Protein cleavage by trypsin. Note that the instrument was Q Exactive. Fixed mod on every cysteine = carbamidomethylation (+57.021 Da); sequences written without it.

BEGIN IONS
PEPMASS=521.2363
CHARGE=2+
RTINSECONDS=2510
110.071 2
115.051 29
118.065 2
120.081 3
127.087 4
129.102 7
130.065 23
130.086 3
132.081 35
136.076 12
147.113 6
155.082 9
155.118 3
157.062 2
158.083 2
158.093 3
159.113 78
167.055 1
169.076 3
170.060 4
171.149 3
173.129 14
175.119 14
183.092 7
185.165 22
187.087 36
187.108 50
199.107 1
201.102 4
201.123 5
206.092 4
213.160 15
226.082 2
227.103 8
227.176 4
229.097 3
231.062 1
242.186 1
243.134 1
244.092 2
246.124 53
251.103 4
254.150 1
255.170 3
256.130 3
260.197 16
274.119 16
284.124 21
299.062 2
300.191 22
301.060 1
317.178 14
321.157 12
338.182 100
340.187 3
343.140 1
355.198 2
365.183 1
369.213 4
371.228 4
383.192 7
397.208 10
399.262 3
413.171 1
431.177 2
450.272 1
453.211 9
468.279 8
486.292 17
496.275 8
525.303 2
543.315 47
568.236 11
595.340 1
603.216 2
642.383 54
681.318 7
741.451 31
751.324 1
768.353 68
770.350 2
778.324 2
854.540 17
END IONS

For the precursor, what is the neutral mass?
1040.458 Da; that is (m/z − 1.00728) times 2.

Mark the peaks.
- 338.182: y2
- 768.353: y6
- 246.124: a2
- 274.119: b2
- 175.119: y1
- 321.157: y2-NH3
- 136.076: immonium Y
- 568.236: y4
- 453.211: y3
- 681.318: y5
- 158.093: y1-NH3
- 431.177: int SIDD
- 751.324: y6-NH3
- 343.140: b3-H2O

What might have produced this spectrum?
SWSIDDYR [confident]
Probably co-isolated: SVIVVGPELK (2+, m/z 520.82): y1 147.113, b2 187.108, y2 260.197, b3 300.191, b4 399.262, y4 486.292, y5 543.315, y6 642.383, y7 741.451, y8 854.540